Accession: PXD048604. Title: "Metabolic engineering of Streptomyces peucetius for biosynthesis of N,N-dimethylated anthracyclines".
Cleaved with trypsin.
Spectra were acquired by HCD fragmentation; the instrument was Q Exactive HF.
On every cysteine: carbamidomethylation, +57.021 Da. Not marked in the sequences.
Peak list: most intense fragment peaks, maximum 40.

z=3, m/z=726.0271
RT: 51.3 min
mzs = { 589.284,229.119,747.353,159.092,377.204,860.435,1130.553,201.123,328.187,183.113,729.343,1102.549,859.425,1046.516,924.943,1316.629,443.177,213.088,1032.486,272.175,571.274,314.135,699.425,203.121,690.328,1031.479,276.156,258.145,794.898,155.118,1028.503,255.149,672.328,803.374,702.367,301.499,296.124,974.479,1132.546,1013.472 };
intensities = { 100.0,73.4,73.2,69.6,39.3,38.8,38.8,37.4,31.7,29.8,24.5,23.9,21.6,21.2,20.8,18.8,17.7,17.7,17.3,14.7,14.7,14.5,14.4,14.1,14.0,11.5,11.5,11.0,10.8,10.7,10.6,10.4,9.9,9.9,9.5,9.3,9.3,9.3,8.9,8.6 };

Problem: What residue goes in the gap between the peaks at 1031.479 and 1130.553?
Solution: A gap of 99.074 fits valine (V), residue mass 99.068.

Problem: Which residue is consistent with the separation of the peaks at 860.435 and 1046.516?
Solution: They sit 186.081 apart, and that matches tryptophan (W) (residue mass 186.079).

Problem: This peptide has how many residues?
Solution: The peptide is 19 residues long.

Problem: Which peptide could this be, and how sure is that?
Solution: LDVMEADRTVWLGTPDTEK [99%]

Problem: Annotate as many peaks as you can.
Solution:
159.092	imm(W)
201.123	a2+
213.088	PD internal
229.119	b2+
258.145	y2-H2O+
276.156	y2+
296.124	TPD-H2O internal
314.135	TPD internal
328.187	b3+
377.204	y3+
443.177	PDTE internal
571.274	y5-H2O+
589.284	y5+
690.328	y6+
729.343	y7-H2O+
747.353	y7+
794.898	y14++
859.425	y15++
860.435	y8+
924.943	y16++
974.479	y17++
1013.472	b9-H2O+
1028.503	y9-H2O+
1031.479	b9+
1046.516	y9+
1130.553	b10+
1316.629	b11+